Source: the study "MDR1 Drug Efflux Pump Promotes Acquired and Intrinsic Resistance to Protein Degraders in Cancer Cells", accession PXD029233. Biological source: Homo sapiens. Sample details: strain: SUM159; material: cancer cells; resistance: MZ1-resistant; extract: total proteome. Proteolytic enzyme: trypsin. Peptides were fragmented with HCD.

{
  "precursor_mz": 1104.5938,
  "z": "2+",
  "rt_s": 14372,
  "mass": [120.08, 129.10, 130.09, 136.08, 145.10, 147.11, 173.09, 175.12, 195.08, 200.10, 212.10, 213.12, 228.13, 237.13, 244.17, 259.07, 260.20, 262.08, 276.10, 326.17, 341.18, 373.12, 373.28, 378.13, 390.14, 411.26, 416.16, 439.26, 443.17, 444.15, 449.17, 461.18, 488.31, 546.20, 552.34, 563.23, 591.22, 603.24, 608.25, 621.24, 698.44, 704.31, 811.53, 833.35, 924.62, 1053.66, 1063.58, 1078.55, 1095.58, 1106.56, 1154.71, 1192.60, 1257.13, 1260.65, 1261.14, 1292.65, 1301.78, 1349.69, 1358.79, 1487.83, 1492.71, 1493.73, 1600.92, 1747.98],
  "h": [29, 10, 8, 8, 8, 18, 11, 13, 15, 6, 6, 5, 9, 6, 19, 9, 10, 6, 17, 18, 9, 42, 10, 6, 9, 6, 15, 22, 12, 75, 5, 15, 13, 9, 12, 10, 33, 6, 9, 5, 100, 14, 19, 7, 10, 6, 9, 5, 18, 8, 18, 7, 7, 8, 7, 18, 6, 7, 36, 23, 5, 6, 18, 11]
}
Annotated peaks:
y1	147.11
y2	260.20
y3	373.28
y4	488.31
y6	698.44
y7	811.53
y8	924.62
y9	1053.66
y10	1154.71
y12	1358.79
y13	1487.83
y14	1600.92
y15	1747.98
b2	276.10
b3	390.14
b4	461.18
b5	608.25
y1-H2O	129.10
y1-NH3	130.09
b2-CH4SO	212.10
b2-NH3	259.07
b3-NH3	373.12
b4-H2O	443.17
b4-NH3	444.15
b5-NH3	591.22
b6-NH3	704.31
b7-NH3	833.35
b13-H2O	1492.71
parent-H2O(2+)	1095.58
M(ox)N internal	262.08
PID internal	326.17
LPID internal	439.26
PIDLI internal	552.34
imm(F)	120.08
Top hit: QM(ox)NAFLEGFTELLPIDLIK 90%
Modified residues: oxidation on M2
Molecular formula: C102H162N22O30S
Calculated monoisotopic mass: 2207.1548 Da
Error: +8.3 ppm
Explained intensity: 72%
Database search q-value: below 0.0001
Source protein: E3 ubiquitin-protein ligase NEDD4-like (NEDD4L, Q96PU5)
Residues the ladder does not order: Q1-M2, G8-F9, P14-I15